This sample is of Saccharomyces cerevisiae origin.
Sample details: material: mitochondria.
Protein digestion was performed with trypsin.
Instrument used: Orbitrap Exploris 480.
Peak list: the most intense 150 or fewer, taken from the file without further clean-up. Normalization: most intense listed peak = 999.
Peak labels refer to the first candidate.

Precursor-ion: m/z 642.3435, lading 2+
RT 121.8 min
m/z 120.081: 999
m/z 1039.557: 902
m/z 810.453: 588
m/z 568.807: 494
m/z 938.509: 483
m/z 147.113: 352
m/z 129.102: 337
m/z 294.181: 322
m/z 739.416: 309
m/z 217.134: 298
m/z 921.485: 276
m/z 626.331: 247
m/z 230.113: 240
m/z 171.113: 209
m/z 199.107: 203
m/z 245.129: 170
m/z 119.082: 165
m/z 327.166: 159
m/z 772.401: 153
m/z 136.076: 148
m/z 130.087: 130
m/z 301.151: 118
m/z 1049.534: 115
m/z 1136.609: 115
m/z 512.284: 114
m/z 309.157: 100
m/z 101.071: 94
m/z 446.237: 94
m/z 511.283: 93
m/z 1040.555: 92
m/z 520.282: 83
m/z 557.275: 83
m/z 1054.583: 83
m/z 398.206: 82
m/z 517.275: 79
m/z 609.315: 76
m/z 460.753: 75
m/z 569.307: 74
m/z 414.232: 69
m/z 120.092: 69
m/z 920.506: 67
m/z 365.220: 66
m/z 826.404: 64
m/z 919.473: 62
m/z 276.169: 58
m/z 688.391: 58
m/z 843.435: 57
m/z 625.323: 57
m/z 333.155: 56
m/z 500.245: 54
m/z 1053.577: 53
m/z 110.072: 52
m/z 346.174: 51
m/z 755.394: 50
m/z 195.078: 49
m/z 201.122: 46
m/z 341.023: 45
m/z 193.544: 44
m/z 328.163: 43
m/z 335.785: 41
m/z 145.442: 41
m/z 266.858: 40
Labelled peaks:
147.113 → y1 +K
294.181 → y2 +F
365.220 → y3 +A
512.284 → y4 +F
626.331 → y5 +N
739.416 → y6 +L
810.453 → y7 +A
938.509 → y8 +Q
1039.557 → y9 +T
520.282 → y9++
1136.609 → y10 +P
568.807 → y10++
245.129 → b2 +FP
346.174 → b3 +T
772.401 → b7
919.473 → b8 +F
129.102 → y1-H2O
130.087 → y1-NH3
276.169 → y2-H2O
921.485 → y8-NH3
511.283 → y9-H2O++
328.163 → b3-H2O
217.134 → a2
171.113 → internal PT-CO
199.107 → internal PT
230.113 → internal TQ
301.151 → internal TQA
309.157 → internal PTQ-H2O
327.166 → internal PTQ
333.155 → internal NFA
398.206 → internal PTQA
414.232 → internal TQAL
446.237 → internal ALNF
101.071 → immonium Q
120.081 → immonium F
569.307 → y10++ M+1
1040.555 → y9 M+1
Leading candidate: FPTQALNFAFK [99%]
Modifications: none; Theoretical neutral mass: 1282.6710 Da; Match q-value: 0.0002; Measured neutral mass: 1282.672 Da; Termini: one end was not made by the enzyme; Order not shown by the fragments: none